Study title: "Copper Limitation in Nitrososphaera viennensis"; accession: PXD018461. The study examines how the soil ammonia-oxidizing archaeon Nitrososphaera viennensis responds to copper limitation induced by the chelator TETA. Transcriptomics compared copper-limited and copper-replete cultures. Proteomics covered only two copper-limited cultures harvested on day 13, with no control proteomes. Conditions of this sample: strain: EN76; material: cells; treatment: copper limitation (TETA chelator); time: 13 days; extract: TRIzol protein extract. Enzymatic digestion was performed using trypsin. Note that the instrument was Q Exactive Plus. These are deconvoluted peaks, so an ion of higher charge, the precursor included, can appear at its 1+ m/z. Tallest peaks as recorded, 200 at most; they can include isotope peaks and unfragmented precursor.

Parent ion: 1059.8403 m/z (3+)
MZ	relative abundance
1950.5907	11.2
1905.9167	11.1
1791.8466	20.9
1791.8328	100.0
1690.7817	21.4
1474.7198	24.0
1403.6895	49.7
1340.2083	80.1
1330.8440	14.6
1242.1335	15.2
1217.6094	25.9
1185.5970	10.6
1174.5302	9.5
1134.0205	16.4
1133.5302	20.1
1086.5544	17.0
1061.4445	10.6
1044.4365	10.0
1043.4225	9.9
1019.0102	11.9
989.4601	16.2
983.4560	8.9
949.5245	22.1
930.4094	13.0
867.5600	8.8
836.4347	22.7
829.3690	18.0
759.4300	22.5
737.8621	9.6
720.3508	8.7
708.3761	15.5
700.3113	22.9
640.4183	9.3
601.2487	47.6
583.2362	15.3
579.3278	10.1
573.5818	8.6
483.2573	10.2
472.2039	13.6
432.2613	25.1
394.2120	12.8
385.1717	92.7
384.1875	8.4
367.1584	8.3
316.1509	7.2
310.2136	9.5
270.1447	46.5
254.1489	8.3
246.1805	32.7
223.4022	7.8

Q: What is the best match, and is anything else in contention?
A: {"VLPATDSEVETMITTDAGEMHLQEFWVK": "99%"}

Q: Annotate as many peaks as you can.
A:
y(2): 246.18
y(3): 432.26
y(4): 579.33
y(5): 708.38
y(6): 836.43
y(7): 949.52
y(8): 1086.55
y(9): 1217.61
y(11): 1403.69
y(12): 1474.72
y(12)++: 737.86
y(14): 1690.78
y(15): 1791.83
y(19)++: 1133.53
b(3): 310.21
y(20)-NH3++: 1174.53
internal-PAT: 270.14
internal-SEV: 316.15
internal-PATD: 385.17
internal-PATDS: 472.20
internal-PATDSE: 601.25